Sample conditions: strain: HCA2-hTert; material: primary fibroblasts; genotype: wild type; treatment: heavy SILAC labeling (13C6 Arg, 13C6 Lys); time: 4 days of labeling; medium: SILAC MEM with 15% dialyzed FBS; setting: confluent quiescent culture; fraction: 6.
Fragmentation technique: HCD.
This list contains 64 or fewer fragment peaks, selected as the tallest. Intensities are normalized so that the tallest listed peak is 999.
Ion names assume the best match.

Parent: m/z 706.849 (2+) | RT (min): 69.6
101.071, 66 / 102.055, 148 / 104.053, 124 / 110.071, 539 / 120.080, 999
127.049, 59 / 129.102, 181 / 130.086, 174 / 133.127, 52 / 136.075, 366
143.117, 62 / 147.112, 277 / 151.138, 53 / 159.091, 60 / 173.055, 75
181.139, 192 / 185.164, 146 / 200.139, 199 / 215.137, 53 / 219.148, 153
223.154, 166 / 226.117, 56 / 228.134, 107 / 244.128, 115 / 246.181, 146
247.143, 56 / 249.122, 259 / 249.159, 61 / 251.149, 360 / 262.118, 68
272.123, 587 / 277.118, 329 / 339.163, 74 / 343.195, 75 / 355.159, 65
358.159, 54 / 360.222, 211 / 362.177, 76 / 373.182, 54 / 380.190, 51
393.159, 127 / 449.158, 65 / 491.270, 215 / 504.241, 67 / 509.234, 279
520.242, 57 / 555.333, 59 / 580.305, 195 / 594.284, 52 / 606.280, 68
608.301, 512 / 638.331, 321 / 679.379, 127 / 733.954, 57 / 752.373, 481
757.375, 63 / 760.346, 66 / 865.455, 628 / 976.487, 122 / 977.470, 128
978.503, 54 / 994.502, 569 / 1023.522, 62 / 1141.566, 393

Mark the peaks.
147.112,y1 +K
246.181,y2 +V
360.222,y3 +N
638.331,y5 +FM
752.373,y6 +N
865.455,y7 +L
994.502,y8 +E
1141.566,y9 +F
173.055,b2 +GD
272.123,b3 +V
129.102,y1-H2O
130.086,y1-NH3
343.195,y3-NH3
976.487,y8-H2O
977.470,y8-NH3
244.128,a3
200.139,int. LN-CO
219.148,int. VF-CO
228.134,int. LN
247.143,int. VF
249.122,int. FE-CO
262.118,int. NF
277.118,int. FE
393.159,int. NFM
504.241,int. FELN
102.055,imm E
104.053,imm M
120.080,imm F

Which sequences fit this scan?
1. GDVFELNFMNVK | 0.99